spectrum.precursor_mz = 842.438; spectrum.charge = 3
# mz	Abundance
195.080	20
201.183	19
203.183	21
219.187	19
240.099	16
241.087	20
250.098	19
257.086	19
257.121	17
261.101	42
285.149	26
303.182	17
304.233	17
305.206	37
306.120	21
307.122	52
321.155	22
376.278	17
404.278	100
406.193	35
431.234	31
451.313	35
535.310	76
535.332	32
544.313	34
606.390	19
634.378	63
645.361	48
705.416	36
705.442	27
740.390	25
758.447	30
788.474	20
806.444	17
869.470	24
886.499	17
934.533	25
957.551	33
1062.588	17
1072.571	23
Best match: (itraq8)-VMVATQQEMMDAQLTLQQR
Match confidence: firm
Other contenders: none close
Mods: an iTRAQ 8-plex tag on the N-terminus
Calculated mass: 2524.2755 Da
Matched intensity: 55%
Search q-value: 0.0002
Protein's organism: Rattus norvegicus
Precursor neutral mass: 2524.292 Da
Peaks accounted for: y2 (303.182), y3 (431.234), y4 (544.313), y5 (645.361), y6 (758.447), y7 (886.499), y8 (957.551), y9 (1072.571), b1 (404.278), b2 (535.310), b3 (634.378), b4 (705.416), b6 (934.533), b7 (1062.588), y7-NH3 (869.470), b5-H2O (788.474), a1 (376.278), a3 (606.390), internal QQ (257.121)

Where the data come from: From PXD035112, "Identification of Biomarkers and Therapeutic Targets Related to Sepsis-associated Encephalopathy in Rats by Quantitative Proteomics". Derived from Rattus norvegicus. Sample details: strain: Sprague-Dawley; material: whole brain tissue; time: 24 h after surgery; mixed groups: cecal ligation and puncture sepsis and sham surgery. Digestion enzyme: trypsin. The data come from TripleTOF 5600.